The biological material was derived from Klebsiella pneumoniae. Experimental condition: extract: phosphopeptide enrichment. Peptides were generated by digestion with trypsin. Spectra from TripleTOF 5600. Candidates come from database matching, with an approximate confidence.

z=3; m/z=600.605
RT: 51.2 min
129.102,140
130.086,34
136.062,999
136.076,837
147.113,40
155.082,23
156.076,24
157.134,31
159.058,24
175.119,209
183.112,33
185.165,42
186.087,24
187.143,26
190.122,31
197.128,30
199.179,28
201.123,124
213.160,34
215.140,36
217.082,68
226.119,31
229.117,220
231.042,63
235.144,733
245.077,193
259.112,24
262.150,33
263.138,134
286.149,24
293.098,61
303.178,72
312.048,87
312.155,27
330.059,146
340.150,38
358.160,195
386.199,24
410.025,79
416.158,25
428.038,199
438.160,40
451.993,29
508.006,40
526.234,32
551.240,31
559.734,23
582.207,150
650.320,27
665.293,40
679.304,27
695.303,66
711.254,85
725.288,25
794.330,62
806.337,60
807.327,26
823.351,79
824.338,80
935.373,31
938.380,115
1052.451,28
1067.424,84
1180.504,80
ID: YVIDELDQIC(+305.07)QR 0.90
Chemical formula: C74H118N20O28S2; Calculated monoisotopic mass: 1798.7866 Da; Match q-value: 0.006; Order not shown by the fragments: Y1-V2, I3-E5, D7-Q8
Marked peaks: 136.076: Y immonium; 175.119: y1+; 235.144: a2+; 263.138: b2+; 286.149: y2-NH3+; 303.178: y2+; 340.150: int IDE-H2O; 358.160: int IDE; 711.254: y3+; 824.338: y4+; 935.373: y5-NH3+; 1067.424: y6+; 1180.504: y7+